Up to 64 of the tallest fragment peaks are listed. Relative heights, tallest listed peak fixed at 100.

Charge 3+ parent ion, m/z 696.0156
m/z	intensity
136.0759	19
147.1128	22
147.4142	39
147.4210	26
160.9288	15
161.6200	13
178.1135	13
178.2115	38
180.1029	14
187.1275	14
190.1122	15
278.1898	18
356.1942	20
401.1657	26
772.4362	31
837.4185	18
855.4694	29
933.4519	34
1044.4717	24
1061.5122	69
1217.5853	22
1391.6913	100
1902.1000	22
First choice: GDVEIQNIGVQDEQSDLVK
Conf.: 90%
Other candidates: none in contention
Mods: none; Monoisotopic mass: 2085.0226 Da; Error: +1.1 ppm; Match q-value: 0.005; Taxon: Trichoplusia ni; Precursor neutral mass: 2085.025 Da
Fragment annotation: 1061.5122 (y9); 933.4519 (y8); 401.1657 (b4); 147.1128 (y1); 356.1942 (internal IQN)

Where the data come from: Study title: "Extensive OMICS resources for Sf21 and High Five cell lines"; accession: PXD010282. The study covers Spodoptera frugiperda and Trichoplusia ni. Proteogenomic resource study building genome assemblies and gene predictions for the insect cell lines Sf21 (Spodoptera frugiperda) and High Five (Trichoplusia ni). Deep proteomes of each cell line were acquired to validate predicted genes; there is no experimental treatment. Experimental condition: strain: High Five; material: cells; extract: tryptic peptides, high pH reversed-phase prefractionated; method: MaxQuant Andromeda peak list, HCD FTMS. Cleavage enzyme: trypsin. These are deconvoluted peaks, so an ion of higher charge, the precursor included, can appear at its 1+ m/z.